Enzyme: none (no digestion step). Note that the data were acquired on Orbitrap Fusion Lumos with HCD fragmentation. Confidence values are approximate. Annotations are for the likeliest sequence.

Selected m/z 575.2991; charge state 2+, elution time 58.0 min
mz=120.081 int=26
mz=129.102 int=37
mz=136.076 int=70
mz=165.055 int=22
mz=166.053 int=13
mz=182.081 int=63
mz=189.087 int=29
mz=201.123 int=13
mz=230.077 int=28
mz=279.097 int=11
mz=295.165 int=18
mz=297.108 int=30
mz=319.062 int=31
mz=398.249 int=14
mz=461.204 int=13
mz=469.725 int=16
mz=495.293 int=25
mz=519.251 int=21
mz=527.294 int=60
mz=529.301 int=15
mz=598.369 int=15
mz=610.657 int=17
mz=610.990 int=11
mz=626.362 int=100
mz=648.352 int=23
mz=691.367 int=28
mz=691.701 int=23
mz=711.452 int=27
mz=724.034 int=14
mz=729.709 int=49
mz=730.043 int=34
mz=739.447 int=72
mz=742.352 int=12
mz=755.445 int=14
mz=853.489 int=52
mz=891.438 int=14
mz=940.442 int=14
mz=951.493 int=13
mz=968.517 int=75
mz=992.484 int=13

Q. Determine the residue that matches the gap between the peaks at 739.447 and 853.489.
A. Observed 114.042, residue mass 114.043, matched to asparagine (N).

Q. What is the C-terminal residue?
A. Tyrosine (Y)

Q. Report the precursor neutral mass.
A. It comes to 1148.584 Da, via (m/z − 1.00728) × 2.

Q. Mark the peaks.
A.
  182.081 y_1
  297.108 y_2
  398.249 b_3
  527.294 b_4
  626.362 b_5
  739.447 b_6
  853.489 b_7
  968.517 b_8
  279.097 y_2-H2O
  951.493 b_8-NH3
  598.369 a_5
  711.452 a_6
  230.077 int ND
  136.076 Imm-Y

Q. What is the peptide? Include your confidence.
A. RLQEVLNDY, probability 99%

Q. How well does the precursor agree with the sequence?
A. Compared with the calculated m/z (575.2986), the error amounts to +0.9 ppm.

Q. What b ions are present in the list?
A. b3, b4, b5, b6, b7 and b8.

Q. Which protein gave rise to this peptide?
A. Protein LTV1 homolog (LTV1, Q96GA3), residues 293 to 301.

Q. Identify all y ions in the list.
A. y1 and y2.